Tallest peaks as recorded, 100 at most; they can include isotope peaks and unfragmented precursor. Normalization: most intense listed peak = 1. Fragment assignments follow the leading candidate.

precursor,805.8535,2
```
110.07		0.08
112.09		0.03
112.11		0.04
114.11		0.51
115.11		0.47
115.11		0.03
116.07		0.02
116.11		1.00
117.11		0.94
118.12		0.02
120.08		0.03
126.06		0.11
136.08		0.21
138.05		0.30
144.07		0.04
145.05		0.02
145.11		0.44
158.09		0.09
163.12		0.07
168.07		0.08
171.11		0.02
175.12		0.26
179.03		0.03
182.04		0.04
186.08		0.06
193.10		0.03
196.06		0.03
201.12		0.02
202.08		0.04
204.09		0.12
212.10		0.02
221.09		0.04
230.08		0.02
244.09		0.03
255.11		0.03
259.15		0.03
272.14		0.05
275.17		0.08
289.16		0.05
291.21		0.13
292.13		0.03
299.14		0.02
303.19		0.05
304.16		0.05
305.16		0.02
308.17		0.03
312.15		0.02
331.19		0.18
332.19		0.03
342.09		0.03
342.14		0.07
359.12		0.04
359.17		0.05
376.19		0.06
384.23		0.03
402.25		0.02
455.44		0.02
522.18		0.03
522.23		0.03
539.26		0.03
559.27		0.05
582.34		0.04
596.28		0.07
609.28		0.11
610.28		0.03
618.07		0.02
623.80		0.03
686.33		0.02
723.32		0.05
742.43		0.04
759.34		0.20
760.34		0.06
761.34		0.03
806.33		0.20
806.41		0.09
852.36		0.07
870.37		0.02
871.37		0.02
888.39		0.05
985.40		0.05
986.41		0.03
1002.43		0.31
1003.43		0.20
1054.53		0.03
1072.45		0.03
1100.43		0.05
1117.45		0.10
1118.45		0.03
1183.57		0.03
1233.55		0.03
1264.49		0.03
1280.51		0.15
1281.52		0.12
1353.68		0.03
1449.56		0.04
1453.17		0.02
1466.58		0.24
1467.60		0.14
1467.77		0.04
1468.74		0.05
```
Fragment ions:
112.09,imm. R-17
114.11,tag reporter
115.11,tag reporter
115.11,tag reporter
116.11,tag reporter
117.11,tag reporter
118.12,tag reporter M+1
136.08,imm. Y
145.11,intact tag
158.09,y1-17
175.12,y1
272.14,y2-17
289.16,y2
303.19,a1
331.19,b1
332.19,b1 M+1
359.12,DNE internal
359.17,y3-17
376.19,y3
522.18,YDNE internal
522.23,y4-17
539.26,y4
596.28,y5
609.28,b3
610.28,b3 M+1
723.32,b4
759.34,y6
760.34,y6 M+1
852.36,b5
870.37,y7-18
888.39,y7
985.40,y8-17
986.41,y8-17 M+1
1002.43,y8
1003.43,y8 M+1
1072.45,b7
1100.43,y9-17
1117.45,y9
1118.45,y9 M+1
1280.51,y10
1281.52,y10 M+1
ID: (itraq4)-WYDNEYGYSNR, 99%
Formula: C70[13C]3H95N18[15N]O23 | Error: +0.3 ppm | Matched intensity: 67% | Observed mass: 1609.692 Da

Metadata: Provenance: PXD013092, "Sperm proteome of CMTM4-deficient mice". The sample comes from Mus musculus. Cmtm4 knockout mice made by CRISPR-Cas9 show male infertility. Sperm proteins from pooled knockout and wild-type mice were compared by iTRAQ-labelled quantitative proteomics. Recorded for this sample: material: sperm; itraq mix: Cmtm4 knockout and wild type. Cleavage enzyme: trypsin. For these measurements the instrument was Q Exactive.